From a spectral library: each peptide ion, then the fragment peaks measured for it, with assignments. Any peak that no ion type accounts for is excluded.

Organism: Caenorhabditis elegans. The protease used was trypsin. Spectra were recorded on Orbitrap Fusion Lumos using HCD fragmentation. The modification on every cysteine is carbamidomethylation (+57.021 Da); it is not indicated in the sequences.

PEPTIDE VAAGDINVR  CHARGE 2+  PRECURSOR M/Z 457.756
[115.088] 3 <int AA-CO>
[143.082] 3 <int AA>
[143.119] 29 <a2>
[171.114] 33 <b2>
[175.120] 9 <y1>
[201.125] 2 <int DI-CO>
[229.120] 2 <int DI>
[242.152] 4 <b3>
[244.095] 3 <int AGD>
[274.192] 4 <y2>
[371.203] 6 <y3-NH3>
[388.233] 7 <y3>
[501.318] 33 <y4>
[673.368] 50 <y6>
[744.406] 100 <y7>
[815.443] 55 <y8>
Est. probability: 99%

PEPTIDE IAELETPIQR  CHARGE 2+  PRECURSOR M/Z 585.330
[157.134] 28 <a2>
[175.119] 8 <y1>
[185.129] 52 <b2>
[201.087] 11 <int AE>
[215.140] 11 <int EL-CO>
[225.125] 7 <int EL-H2O>
[231.099] 3 <int ET>
[243.135] 14 <int EL>
[286.180] 4 <a3>
[303.178] 6 <y2>
[307.686] 3 <y5++>
[314.172] 50 <b3>
[354.168] 6 <int ELE-H2O>
[372.179] 3 <int ELE>
[416.267] 3 <y3>
[419.741] 4 <y7-H2O++>
[427.257] 4 <b4>
[443.217] 7 <int AELE>
[496.289] 7 <y4-NH3>
[513.317] 70 <y4>
[614.364] 75 <y5>
[725.396] 13 <y6-H2O>
[743.407] 100 <y6>
[838.483] 3 <y7-H2O>
[856.491] 75 <y7>
[967.522] 15 <y8-H2O>
[985.534] 78 <y8>
[1056.571] 46 <y9>
Est. probability: 99%

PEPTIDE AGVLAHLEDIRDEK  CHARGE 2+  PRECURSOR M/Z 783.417
[129.102] 18 <y1-H2O>
[228.135] 43 <b3>
[549.316] 27 <b6>
[577.799] 39 <y9++>
[613.309] 35 <y10++>
[660.370] 85 <y5>
[669.855] 30 <y11++>
[774.901] 28 <prec-NH3++>
[775.392] 25 <y6>
[904.442] 49 <y7>
[906.469] 39 <b9>
[1017.521] 94 <y8>
[1154.581] 100 <y9>
[1225.622] 70 <y10>
Est. probability: 99%

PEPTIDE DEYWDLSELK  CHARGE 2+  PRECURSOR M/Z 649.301
[129.103] 4 <y1-H2O>
[130.087] 4 <y1-NH3>
[136.076] 51 <Imm-Y>
[147.113] 8 <y1>
[159.092] 13 <Imm-W>
[201.124] 3 <int LS>
[217.083] 65 <a2>
[229.121] 2 <int DL>
[245.078] 72 <b2>
[260.198] 17 <y2>
[298.142] 2 <int DLS-H2O>
[302.115] 7 <int WD>
[312.156] 4 <int LSE-H2O>
[316.149] 3 <int DLS>
[322.156] 11 <int YW-CO>
[330.167] 4 <int LSE>
[350.150] 9 <int YW>
[371.232] 5 <y3-H2O>
[389.241] 7 <y3>
[408.142] 13 <b3>
[415.198] 4 <int WDL>
[437.224] 4 <y7-NH3++>
[445.195] 7 <int DLSE>
[465.179] 13 <int YWD>
[476.274] 22 <y4>
[527.272] 4 <y8++>
[589.358] 31 <y5>
[594.226] 3 <b4>
[640.796] 2 <prec-NH3++>
[686.369] 3 <y6-H2O>
[704.385] 88 <y6>
[872.447] 4 <y7-H2O>
[890.464] 100 <y7>
[1053.528] 56 <y8>
Est. probability: 99%

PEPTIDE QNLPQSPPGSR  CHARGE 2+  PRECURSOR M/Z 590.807
[225.099] 11 <b2-H2O>
[226.122] 4 <int PQ>
[243.110] 29 <b2>
[338.185] 12 <b3-H2O>
[356.195] 18 <b3>
[413.217] 28 <y8++>
[513.282] 29 <y5>
[581.808] 28 <prec-H2O++>
[600.314] 23 <y6>
[728.373] 11 <y7>
[825.427] 100 <y8>
[938.512] 9 <y9>
Est. probability: 99%

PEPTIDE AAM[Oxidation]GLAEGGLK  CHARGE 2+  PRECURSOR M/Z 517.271
[115.087] 7 <a2>
[129.102] 3 <y1-H2O>
[130.086] 3 <y1-NH3>
[143.082] 8 <b2>
[147.113] 5 <y1>
[177.070] 2 <int M[Oxidation]G-CO>
[205.064] 7 <int M[Oxidation]G>
[219.080] 5 <int AM[Oxidation]>
[226.119] 5 <b3-CH4SO>
[260.198] 3 <y2>
[290.117] 9 <b3>
[317.216] 4 <y3>
[318.148] 7 <int M[Oxidation]GL>
[347.139] 5 <b4>
[374.241] 21 <y4>
[389.187] 4 <int AM[Oxidation]GL>
[396.228] 2 <b5-CH4SO>
[414.236] 36 <y9-CH4SO++>
[432.230] 6 <a5>
[446.236] 17 <y9++>
[449.754] 6 <y10-CH4SO++>
[460.225] 3 <b5>
[481.754] 6 <y10++>
[485.275] 23 <y5-H2O>
[503.284] 15 <y5>
[574.322] 53 <y6>
[687.406] 13 <y7>
[744.426] 100 <y8>
[827.464] 13 <y9-CH4SO>
[891.465] 21 <y9>
Est. probability: 99%